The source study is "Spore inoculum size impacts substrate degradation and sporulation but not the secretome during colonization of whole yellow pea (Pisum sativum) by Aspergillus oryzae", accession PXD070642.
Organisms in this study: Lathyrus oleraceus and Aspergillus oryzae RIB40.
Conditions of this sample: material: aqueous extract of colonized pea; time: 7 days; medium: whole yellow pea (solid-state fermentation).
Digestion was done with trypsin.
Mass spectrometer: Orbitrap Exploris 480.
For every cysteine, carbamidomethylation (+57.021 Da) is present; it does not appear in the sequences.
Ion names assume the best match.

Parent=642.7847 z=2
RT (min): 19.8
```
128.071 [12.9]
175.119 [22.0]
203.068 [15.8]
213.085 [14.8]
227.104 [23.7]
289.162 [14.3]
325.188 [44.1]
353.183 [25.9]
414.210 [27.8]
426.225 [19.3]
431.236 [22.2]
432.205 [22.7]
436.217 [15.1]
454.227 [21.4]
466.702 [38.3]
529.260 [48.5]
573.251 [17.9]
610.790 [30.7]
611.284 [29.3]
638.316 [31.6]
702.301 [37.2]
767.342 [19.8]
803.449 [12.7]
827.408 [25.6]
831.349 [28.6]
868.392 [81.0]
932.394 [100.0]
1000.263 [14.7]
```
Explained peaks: y1+ = 175.119 | y2+ = 289.162 | y3+ = 426.225 | y4+ = 573.251 | y5+ = 702.301 | y6+ = 831.349 | y7+ = 932.394 | y7++ = 466.702 | b4+ = 353.183 | b5+ = 454.227 | y6-CH4SO+ = 767.342 | y7-CH4SO+ = 868.392 | b5-H2O+ = 436.217 | a4+ = 325.188 | precursor-CH4SO++ = 610.790
First choice: [Gln->pyro-Glu]-QAAVTEEM[Oxidation]HNR, 0.99
PTMs: cyclisation to pyroglutamate on the N-terminus and oxidation on M8; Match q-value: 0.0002; Taxon: Aspergillus oryzae; Neutral mass: 1283.555 Da; Order not fixed by the main ion series: Q1-V4